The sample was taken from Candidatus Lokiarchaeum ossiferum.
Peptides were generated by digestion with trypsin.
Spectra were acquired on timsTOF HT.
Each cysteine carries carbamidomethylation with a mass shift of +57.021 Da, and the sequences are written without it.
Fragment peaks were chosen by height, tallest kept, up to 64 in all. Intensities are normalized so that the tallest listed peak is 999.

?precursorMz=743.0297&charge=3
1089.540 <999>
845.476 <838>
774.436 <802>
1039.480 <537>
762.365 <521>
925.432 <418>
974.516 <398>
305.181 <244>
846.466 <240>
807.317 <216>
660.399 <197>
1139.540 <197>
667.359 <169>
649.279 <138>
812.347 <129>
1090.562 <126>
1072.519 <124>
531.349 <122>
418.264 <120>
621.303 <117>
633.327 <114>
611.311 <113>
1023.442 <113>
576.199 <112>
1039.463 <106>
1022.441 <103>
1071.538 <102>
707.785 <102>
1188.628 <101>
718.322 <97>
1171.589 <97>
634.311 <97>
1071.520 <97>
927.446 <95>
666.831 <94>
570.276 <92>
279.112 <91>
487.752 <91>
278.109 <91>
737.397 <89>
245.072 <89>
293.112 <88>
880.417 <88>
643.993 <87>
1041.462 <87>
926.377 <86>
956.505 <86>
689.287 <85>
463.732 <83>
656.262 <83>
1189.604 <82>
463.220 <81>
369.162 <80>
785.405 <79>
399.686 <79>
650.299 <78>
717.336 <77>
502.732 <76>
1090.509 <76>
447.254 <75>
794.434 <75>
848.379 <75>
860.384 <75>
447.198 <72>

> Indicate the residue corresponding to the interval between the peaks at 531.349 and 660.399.
The gap comes to 129.050. The residue that fits is glutamate (E), residue mass 129.043.

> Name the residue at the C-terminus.
Lysine, K.

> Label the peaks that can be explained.
305.181 y3, 418.264 y4, 531.349 y5, 660.399 y6, 774.436 y7, 845.476 y8, 974.516 y9, 487.752 y9 2+, 1089.540 y10, 1188.628 y11, 447.254 b4, 633.327 b6, 762.365 b7, 925.432 b8, 1039.480 b9, 956.505 y9-H2O, 1071.538 y10-H2O, 1072.519 y10-NH3, 1171.589 y11-NH3, 1022.441 b9-NH3, 293.112 internal-YE, 463.220 internal-GIYE, 1023.442 b9-NH3 iso1

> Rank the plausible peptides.
IGIYEGEYNVDEANELLGTK - very strong

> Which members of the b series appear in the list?
b4, b6, b7, b8 and b9.

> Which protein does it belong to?
SCP2 domain-containing protein (NEF87_001315, A0ABY6HND2), residues 97 to 116.

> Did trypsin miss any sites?
Missed cleavages: none.